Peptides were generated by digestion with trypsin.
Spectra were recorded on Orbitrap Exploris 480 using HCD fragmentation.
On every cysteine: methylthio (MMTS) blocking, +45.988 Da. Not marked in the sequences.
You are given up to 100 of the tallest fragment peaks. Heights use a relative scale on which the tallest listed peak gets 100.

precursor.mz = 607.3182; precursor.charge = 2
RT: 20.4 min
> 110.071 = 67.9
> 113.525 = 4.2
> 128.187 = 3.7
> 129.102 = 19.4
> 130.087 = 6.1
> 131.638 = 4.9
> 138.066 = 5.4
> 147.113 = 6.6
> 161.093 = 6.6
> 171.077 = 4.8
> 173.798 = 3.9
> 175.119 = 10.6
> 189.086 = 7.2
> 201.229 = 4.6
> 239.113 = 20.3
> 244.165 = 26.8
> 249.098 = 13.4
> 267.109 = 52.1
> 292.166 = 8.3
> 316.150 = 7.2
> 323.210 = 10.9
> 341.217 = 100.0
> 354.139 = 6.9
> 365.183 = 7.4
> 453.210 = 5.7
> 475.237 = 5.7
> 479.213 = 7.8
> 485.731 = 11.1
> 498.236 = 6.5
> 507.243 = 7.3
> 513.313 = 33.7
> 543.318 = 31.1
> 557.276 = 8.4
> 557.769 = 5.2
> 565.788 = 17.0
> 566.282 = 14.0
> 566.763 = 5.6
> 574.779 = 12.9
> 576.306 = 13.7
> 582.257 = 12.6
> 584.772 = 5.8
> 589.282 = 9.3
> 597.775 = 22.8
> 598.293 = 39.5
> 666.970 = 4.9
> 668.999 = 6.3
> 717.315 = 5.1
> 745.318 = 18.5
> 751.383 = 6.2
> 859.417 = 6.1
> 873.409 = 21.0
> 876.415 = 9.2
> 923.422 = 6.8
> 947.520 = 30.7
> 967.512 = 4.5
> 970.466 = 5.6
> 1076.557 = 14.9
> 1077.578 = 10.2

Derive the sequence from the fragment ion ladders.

The precursor sits at m/z 607.3182 with charge 2+, so the neutral mass is 1212.622 Da.

With water plus a proton (19.018) as the starting point, the y ladder from the C-terminus reads:
y1 147.113: +128.095 = K
y2 244.165: +97.052 = P
y3 341.217: +97.052 = P
y? 947.520: +606.303 = an unassigned stretch
y? 1076.557: +129.037 = E
End of the y ladder to MH+: 137.07 = H

b ladder, starting at 1.007 for a proton, read from the N-terminus:
b2 267.109: +266.102 = a gap that fits E + H (order open)
b3 354.139: +87.030 = S
b4 453.210: +99.071 = V
b5 582.257: +129.047 = E
b6 745.318: +163.061 = Y
b7 873.409: +128.091 = K
b8 970.466: +97.057 = P
Mass difference, last b ion to MH+ minus H2O: 225.15 = a gap that fits K + P (order open)

HESVEYKPPK matches; calculated mass 1212.614 Da.

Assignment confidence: 99%
Marked peaks:
imm(H)	110.07
y1-H2O	129.10
y1-NH3	130.09
y1	147.11
a2	239.11
y2	244.17
b2-H2O	249.10
b2	267.11
int(YK)	292.17
int(ESV)	316.15
y3-H2O	323.21
y3	341.22
b3	354.14
b4	453.21
int(SVEY)	479.21
b8^2	485.73
b5	582.26
a6	717.32
b6	745.32
b7	873.41
y8	947.52
b8	970.47
y9	1076.56